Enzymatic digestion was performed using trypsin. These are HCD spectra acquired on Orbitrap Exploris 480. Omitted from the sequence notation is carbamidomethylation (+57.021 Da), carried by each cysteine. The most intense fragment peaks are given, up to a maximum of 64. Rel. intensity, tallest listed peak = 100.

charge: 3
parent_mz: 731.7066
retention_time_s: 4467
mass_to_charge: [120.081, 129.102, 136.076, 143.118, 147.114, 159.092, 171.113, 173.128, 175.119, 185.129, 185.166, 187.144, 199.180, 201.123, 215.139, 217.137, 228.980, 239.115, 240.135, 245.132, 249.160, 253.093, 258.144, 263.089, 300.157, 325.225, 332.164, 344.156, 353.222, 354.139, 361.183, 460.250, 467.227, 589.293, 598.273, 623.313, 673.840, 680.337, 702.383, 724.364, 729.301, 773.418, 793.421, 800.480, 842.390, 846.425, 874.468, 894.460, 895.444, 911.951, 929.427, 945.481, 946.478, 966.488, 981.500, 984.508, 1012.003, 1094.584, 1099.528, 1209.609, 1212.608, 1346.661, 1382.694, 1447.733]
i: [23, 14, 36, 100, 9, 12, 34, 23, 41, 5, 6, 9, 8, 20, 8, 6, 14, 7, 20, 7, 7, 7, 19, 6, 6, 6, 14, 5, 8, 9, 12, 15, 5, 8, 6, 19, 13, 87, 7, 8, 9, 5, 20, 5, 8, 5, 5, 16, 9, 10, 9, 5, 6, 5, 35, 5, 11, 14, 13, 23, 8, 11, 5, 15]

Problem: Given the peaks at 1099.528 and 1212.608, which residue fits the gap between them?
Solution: The gap equals 113.080 and corresponds to leucine or isoleucine (L/I), which has a residue mass of 113.084.

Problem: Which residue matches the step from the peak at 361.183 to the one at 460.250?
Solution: The interval measures 99.067 and matches valine (V), residue mass 99.068.

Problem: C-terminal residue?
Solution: The residue is arginine (R).

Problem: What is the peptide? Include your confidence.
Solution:
- GISIMMITHDISTLGYVADR, probability 99%

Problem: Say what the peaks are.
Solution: 136.076 immonium Y, 143.118 a_2, 171.113 b_2, 173.128 internal IS-CO, 175.119 y_1, 187.144 internal IT-CO, 201.123 internal IS, 215.139 internal IT, 217.137 internal IM-CO, 239.115 internal TH, 240.135 b_3-H2O, 245.132 internal IM, 253.093 internal HD, 258.144 b_3, 263.089 internal MM, 332.164 internal SIM, 344.156 y_3-NH3, 353.222 b_4-H2O, 354.139 internal THD, 361.183 y_3, 460.250 y_4, 467.227 internal ITHD, 623.313 y_5, 673.840 y_12++, 680.337 y_6, 724.364 y_13++, 793.421 y_7, 846.425 y_15++, 894.460 y_8, 911.951 y_16++, 966.488 b_9-H2O, 981.500 y_9, 984.508 b_9, 1012.003 y_18++, 1094.584 y_10, 1099.528 b_10, 1209.609 y_11, 1212.608 b_11, 1346.661 y_12, 1382.694 b_13-H2O, 1447.733 y_13

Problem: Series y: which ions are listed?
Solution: y1, y3, y4, y5, y6, y7, y8, y9, y10, y11, y12, y13, y15, y16 and y18.

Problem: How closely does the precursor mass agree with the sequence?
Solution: The deviation from the calculated m/z of 731.7063 is +0.5 ppm.